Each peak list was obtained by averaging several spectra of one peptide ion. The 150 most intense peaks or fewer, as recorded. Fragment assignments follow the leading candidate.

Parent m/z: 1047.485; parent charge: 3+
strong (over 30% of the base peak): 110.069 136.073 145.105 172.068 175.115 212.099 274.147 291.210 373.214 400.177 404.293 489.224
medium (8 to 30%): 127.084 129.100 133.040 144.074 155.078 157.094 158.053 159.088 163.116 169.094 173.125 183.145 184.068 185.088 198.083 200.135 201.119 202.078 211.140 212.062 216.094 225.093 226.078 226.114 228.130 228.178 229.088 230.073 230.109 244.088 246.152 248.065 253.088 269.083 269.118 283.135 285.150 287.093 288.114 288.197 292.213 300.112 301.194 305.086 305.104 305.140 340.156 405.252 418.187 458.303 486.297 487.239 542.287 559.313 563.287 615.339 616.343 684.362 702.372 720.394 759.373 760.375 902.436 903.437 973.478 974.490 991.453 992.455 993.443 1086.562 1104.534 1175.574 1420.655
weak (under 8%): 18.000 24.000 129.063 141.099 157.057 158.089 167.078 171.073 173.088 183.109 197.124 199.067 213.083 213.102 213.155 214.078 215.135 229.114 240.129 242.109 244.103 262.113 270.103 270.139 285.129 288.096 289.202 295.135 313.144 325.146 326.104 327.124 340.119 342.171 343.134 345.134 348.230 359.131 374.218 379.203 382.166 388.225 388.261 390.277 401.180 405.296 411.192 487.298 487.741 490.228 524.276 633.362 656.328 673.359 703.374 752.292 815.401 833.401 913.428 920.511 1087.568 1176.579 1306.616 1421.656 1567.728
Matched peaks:
110.069 → immonium H
133.040 → immonium C(cam)
145.105 → cleaved tag
158.089 → y1-NH3
175.115 → y1
246.152 → a1
274.147 → b1
288.197 → y2
289.202 → y2 iso1
327.124 → internal TQD-H2O
345.134 → internal TQD
373.214 → b2
374.218 → b2 iso1
458.303 → a3
486.297 → b3
487.298 → b3 iso1
542.287 → y5-NH3
559.313 → y5
615.339 → b4
616.343 → b4 iso1
656.328 → y6-NH3
673.359 → y6
684.362 → b5-H2O
702.372 → b5
703.374 → b5 iso1
815.401 → b6-H2O
833.401 → b6
991.453 → y9
992.455 → y9 iso1
993.443 → b7
1104.534 → y10
1175.574 → y11
1176.579 → y11 iso1
1306.616 → y12
1420.655 → y13
1421.656 → y13 iso1
1567.728 → y14
What it could be:
#1 [+144.1021]-EVLESMC[+57.0215]VTQDHFNMALGTC[+57.0215]NPSSLR (0.99)
Molecular formula: C127[13C]3H210N37[15N]O44S4
Calculated mass: 3139.4317 Da
Bond coverage: 17 of 25

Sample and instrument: Taxonomy: Plasmodium falciparum. Fragmentation method: HCD.